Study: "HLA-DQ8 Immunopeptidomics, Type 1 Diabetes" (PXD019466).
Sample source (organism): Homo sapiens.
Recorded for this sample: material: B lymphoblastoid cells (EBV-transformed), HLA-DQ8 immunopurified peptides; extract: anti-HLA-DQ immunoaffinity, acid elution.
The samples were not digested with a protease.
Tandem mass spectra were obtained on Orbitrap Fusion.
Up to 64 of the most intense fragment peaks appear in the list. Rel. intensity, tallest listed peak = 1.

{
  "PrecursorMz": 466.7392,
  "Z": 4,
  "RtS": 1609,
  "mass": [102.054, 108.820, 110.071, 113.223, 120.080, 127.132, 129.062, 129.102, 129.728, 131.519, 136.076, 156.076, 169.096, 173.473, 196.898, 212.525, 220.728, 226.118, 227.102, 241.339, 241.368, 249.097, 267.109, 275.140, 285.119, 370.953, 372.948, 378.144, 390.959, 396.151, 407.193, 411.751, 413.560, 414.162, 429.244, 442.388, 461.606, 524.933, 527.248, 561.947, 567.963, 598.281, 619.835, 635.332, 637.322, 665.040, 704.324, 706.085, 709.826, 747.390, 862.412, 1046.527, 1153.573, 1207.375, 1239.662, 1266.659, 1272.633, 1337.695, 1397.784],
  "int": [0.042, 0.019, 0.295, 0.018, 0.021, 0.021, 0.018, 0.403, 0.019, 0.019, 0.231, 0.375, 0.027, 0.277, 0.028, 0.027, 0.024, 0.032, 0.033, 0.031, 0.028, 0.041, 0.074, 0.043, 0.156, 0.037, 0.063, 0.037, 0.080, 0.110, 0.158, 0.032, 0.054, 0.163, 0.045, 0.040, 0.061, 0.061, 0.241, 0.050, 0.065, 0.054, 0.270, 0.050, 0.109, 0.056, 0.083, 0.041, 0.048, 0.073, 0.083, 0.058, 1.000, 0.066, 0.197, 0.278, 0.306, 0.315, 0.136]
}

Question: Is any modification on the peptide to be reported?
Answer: No modification to report.

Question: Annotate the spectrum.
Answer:
m/z 156.076: y1 +H
m/z 285.119: y2 +E
m/z 414.162: y3 +E
m/z 527.248: y4 +I
m/z 598.281: y5 +A
m/z 1272.633: y11
m/z 524.933: y14+++ +DGK
m/z 407.193: b3 +YKD
m/z 1153.573: b10
m/z 1266.659: b11 +L
m/z 1337.695: b12 +A
m/z 267.109: y2-H2O
m/z 396.151: y3-H2O
m/z 275.140: b2-NH3
m/z 429.244: KDGK internal
m/z 102.054: immonium E
m/z 110.071: immonium H
m/z 136.076: immonium Y

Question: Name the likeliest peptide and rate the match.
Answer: YKDGKGARYNLAIEEH
Est. probability: 95%